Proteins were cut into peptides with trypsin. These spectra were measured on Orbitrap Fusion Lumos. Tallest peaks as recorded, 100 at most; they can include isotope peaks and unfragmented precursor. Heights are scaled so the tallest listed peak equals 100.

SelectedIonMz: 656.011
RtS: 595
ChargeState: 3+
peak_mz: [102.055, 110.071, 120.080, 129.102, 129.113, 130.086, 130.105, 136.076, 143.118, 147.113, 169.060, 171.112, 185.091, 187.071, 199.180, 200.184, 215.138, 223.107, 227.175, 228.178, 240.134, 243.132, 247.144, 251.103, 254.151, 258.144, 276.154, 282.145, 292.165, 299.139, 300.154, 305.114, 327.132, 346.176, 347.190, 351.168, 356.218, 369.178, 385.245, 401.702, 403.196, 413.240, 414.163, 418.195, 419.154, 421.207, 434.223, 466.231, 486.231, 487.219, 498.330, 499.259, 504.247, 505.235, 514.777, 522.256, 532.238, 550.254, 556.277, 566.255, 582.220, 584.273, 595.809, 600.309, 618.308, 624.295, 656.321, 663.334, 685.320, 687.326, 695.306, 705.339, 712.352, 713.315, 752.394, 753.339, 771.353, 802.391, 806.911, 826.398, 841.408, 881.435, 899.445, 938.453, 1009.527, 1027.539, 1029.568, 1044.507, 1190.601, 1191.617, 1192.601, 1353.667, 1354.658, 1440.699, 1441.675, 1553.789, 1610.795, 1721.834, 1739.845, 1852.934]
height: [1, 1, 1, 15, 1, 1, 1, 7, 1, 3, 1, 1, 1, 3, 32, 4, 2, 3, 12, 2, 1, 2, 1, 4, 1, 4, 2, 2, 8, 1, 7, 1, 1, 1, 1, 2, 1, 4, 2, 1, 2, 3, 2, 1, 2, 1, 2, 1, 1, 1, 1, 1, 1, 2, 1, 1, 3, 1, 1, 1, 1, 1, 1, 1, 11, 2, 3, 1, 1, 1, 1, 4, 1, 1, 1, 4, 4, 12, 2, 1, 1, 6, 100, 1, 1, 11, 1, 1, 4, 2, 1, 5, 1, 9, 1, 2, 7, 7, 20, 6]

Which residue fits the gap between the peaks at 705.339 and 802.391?
Observed 97.052, residue mass 97.053, matched to proline (P).

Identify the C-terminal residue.
Lysine (K).

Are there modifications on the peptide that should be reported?
No modifications to list.

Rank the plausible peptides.
LLEGLSYYKPPSPSSAEK
Certainty: 0.99

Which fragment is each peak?
  102.055 imm E
  129.102 y(1)-H2O
  130.086 y(1)-NH3
  130.105 y(1)-H2O iso1
  136.076 imm Y
  143.118 int(GL-CO)
  147.113 y(1)
  169.060 int(EG-H2O)
  171.112 int(GL)
  185.091 int(PS)
  187.071 int(EG)
  199.180 a(2)
  200.184 a(2) iso1
  215.138 int(LE-CO)
  223.107 int(SY-CO)
  227.175 b(2)
  228.178 b(2) iso1
  243.132 int(LE)
  251.103 int(SY)
  258.144 y(2)-H2O
  276.154 y(2)
  282.145 int(PPS)
  292.165 int(YK)
  299.139 int(YY-CO)
  300.154 int(LEG)
  327.132 int(YY)
  347.190 y(3)
  356.218 b(3)
  369.178 int(PSPS)
  385.245 a(4)
  401.702 y(8)^2
  413.240 b(4)
  414.163 int(SYY)
  421.207 int(GLSY)
  434.223 y(4)
  466.231 int(PPSPS)
  595.809 y(11)^2
  618.308 y(6)
  687.326 y(7)-H2O
  705.339 y(7)
  802.391 y(8)
  881.435 y(9)-H2O
  899.445 y(9)
  1009.527 y(10)-H2O
  1027.539 y(10)
  1190.601 y(11)
  1353.667 y(12)
  1440.699 y(13)
  1553.789 y(14)
  1610.795 y(15)
  1721.834 y(16)-H2O
  1739.845 y(16)
  1852.934 y(17)

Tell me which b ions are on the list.
b2, b3 and b4.

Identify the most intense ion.
That peak, m/z 899.445, is y(9): the last 9 residues (PPSPSSAEK), charge 1+.

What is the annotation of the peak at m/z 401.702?
The peak at m/z 401.702 comes from y(8)^2, that is, the last 8 residues (PSPSSAEK), charge 2+.

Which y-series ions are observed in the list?
y1, y2, y3, y4, y6, y7, y8, y9, y10, y11, y12, y13, y14, y15, y16 and y17.